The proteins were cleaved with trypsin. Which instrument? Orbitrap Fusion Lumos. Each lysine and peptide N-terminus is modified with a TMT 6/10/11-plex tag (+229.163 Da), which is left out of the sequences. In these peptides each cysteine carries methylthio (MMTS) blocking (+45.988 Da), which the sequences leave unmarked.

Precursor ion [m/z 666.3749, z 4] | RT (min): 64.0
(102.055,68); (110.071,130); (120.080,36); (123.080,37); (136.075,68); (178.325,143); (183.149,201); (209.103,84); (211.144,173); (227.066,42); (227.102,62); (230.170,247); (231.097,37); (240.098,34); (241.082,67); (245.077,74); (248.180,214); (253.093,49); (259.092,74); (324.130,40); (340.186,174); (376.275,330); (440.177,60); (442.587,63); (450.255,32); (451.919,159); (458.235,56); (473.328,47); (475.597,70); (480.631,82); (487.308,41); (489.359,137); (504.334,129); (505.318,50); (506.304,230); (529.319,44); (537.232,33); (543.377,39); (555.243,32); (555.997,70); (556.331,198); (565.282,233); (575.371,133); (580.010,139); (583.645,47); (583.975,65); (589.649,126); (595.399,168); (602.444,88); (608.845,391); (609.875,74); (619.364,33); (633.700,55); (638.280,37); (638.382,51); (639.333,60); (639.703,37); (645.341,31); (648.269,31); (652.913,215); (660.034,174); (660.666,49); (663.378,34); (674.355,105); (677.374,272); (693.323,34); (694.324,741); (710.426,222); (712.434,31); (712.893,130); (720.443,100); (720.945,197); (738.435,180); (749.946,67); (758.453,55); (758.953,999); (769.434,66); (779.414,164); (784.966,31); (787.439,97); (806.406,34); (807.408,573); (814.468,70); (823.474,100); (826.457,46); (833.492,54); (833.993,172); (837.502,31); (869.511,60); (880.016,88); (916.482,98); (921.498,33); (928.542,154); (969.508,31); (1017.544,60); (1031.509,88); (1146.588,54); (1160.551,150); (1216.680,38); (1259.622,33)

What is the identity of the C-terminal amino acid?
That is lysine (K).

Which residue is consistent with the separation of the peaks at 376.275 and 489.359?
The two peaks differ by 113.084; this matches leucine or isoleucine (L/I), residue mass 113.084.

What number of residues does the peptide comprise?
Residue count: 17.

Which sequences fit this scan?
GYDEIPLEPN(+0.98)DKTEILK
Assignment confidence: confident, 99%

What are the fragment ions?
* 758.953 = y(9)^2
* 694.324 = b(4)
* 807.408 = b(5)
* 376.275 = y(1)
* 230.170 = tag ion
* 565.282 = b(3)
* 506.304 = y(9)^3
* 710.426 = y(8)^2
* 652.913 = y(7)^2
* 340.186 = EIP internal
* 595.399 = y(6)^2
* 779.414 = a(5)
* 928.542 = y(12)^2
* 489.359 = y(2)
* 823.474 = y(10)^2
* 602.444 = y(3)
* 880.016 = y(11)^2
* 814.468 = y(10)-H2O^2
* 136.075 = imm. Y
* 102.055 = imm. E
* 749.946 = y(9)-H2O^2
* 1017.544 = b(7)
* 1146.588 = b(8)
* 619.364 = y(12)^3
* 450.255 = b(2)

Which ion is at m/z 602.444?
Ion: y(3). m/z: 602.444. Corresponds to the last 3 residues (ILK), charge 1+.

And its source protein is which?
Titin (Ttn, A2ASS6), residues 13130 to 13146.

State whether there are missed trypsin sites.
The enzyme failed to cut after K12, giving a count of 1.

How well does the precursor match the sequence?
m/z (calc) = 666.3753; error = -0.6 ppm.